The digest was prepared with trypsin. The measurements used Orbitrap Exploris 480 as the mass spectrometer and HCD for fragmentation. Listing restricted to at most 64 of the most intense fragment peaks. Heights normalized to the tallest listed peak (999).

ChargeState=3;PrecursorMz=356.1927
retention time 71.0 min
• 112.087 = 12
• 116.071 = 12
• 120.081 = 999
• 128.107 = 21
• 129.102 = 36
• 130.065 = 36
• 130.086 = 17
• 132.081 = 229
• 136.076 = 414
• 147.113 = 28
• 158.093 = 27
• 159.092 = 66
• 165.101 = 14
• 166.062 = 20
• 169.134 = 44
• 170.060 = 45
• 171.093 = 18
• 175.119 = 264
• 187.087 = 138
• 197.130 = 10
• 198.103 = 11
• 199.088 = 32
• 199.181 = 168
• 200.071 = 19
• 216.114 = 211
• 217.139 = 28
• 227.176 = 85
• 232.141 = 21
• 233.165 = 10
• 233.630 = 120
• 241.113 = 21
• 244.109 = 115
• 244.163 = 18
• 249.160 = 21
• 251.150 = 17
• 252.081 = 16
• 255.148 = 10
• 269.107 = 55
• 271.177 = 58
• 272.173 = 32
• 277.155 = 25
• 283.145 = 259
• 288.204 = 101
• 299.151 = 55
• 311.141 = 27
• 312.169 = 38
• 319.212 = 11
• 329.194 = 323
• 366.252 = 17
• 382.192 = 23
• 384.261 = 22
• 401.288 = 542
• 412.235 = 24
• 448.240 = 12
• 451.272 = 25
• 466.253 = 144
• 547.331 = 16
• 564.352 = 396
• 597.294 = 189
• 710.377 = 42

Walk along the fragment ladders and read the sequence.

The precursor m/z of 356.1927 at charge 3+ translates to a neutral mass of 1065.556 Da.

y series read C-terminus first; origin at water plus a proton (19.018):
y1 175.119: +156.101 = R
y2 232.141: +57.022 = G
y3 329.194: +97.053 = P
y4 466.253: +137.059 = H
y5 597.294: +131.041 = M
y6 710.377: +113.083 = L/I
What is left from the last y ion to MH+: 356.19 = a gap of unknown composition

Partial sequence: [gap 356.19]LMHPGR. Each L may be isoleucine.

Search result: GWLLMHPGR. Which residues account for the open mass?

GWL weighs 356.185, for the gap of 356.19.
The whole peptide comes to 1065.554 Da, against 1065.556 measured.

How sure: confident, 99%
Peak assignments: 112.087 [imm. R-NH3], 158.093 [y1-NH3], 159.092 [imm. W], 165.101 [y3(2+)], 175.119 [y1], 216.114 [a2], 232.141 [y2], 233.630 [y4(2+)], 244.109 [b2], 299.151 [y5(2+)], 312.169 [y3-NH3], 329.194 [y3], 382.192 [LMH internal], 412.235 [y7(2+)], 448.240 [y4-H2O], 466.253 [y4], 597.294 [y5], 710.377 [y6]